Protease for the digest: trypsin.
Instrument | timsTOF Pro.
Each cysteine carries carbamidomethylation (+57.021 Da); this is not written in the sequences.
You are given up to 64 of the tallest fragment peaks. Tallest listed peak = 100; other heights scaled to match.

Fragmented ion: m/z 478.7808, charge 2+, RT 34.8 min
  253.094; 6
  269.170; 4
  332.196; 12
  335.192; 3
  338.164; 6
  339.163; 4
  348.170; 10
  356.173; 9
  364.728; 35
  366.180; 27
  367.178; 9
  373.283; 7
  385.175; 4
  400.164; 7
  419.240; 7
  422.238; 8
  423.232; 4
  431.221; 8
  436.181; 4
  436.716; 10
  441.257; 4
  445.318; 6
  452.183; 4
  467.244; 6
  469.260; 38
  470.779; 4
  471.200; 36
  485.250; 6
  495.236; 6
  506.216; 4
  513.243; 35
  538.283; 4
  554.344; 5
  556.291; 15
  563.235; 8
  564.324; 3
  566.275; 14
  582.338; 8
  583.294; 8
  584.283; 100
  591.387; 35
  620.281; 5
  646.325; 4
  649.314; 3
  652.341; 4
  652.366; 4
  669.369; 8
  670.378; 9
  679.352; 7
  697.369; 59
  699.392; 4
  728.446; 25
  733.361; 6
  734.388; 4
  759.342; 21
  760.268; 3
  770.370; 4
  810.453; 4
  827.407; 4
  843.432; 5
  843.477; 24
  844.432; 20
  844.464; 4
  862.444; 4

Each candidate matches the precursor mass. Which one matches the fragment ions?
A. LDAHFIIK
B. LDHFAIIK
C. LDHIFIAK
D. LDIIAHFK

B; LDHFAIIK.

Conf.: 99%
Peak assignments:
253.094 → internal DH
332.196 → internal FAI
348.170 → b3-H2O
356.173 → internal HFA
364.728 → y6²⁺
366.180 → b3
373.283 → y3
400.164 → internal DHF
422.238 → y7²⁺
469.260 → internal HFAI
471.200 → internal DHFA
485.250 → a4
495.236 → b4-H2O
513.243 → b4
556.291 → a5
566.275 → b5-H2O
584.283 → b5
591.387 → y5
669.369 → a6
679.352 → b6-H2O
697.369 → b6
728.446 → y6
810.453 → b7
843.477 → y7